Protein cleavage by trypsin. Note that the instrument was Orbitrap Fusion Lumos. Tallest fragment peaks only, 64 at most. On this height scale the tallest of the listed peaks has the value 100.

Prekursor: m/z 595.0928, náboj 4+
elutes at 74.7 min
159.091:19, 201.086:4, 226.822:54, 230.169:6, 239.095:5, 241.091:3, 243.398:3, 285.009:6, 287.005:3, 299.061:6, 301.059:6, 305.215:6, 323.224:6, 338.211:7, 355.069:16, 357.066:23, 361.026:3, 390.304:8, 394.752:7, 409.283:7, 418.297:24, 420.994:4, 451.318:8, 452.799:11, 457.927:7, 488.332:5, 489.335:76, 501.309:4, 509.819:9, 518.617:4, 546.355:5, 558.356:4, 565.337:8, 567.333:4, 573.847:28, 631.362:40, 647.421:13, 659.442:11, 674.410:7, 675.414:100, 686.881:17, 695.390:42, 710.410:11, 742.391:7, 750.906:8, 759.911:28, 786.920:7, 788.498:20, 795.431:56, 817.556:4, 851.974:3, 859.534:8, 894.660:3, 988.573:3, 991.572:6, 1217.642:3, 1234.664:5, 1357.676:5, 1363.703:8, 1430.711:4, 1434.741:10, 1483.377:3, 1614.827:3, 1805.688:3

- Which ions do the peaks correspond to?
  817.556: y4 | 409.283: y4²⁺ | 452.799: y5²⁺ +S | 509.819: y6²⁺ +N | 573.847: y7²⁺ +Q | 631.362: y8²⁺ +D | 695.390: y9²⁺ +Q | 759.911: y10²⁺ +E | 795.431: y11²⁺ +A | 851.974: y12²⁺ +L | 418.297: b1 +[TMTpro]-L | 489.335: b2 +A | 675.414: b3 +W | 788.498: b4 +L | 859.534: b5 +A | 988.573: b6 +E | 501.309: y6-NH3²⁺ | 565.337: y7-NH3²⁺ | 686.881: y9-NH3²⁺ | 750.906: y10-H2O²⁺ | 786.920: y11-NH3²⁺ | 390.304: a1 | 647.421: a3 | 201.086: AE internal | 159.091: imm. W | 305.215: whole tag

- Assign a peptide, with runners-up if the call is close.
  [TMTpro]-LAWLAEQDQNSPIK[TMTpro]R
Reliability: very high

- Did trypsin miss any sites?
  1 (after K14).

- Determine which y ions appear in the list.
  y4, y5, y6, y7, y8, y9, y10, y11 and y12.